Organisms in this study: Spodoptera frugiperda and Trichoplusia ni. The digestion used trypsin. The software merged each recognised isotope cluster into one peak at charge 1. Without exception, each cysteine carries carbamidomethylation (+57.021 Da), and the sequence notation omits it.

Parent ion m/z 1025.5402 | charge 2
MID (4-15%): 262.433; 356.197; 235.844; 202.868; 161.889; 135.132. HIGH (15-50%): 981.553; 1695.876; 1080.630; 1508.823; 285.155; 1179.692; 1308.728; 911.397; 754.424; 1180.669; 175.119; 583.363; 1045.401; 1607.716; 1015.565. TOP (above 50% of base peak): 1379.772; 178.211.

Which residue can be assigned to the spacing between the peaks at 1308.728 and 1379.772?
Taking the difference yields 71.044, in agreement with alanine (A), residue mass 71.037.

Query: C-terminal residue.
Arginine, R.

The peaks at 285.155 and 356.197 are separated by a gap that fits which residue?
The interval measures 71.042 and matches alanine (A), residue mass 71.037.

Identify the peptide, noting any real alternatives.
VNAAWEAEVVNLGNPLPTR
Assignment confidence: very strong

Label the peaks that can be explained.
175.119 (y1); 285.155 (b3); 356.197 (b4); 583.363 (y5); 754.424 (y7); 981.553 (y9); 1080.630 (y10); 1179.692 (y11); 1308.728 (y12); 1379.772 (y13); 1508.823 (y14)

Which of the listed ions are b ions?
b3 and b4.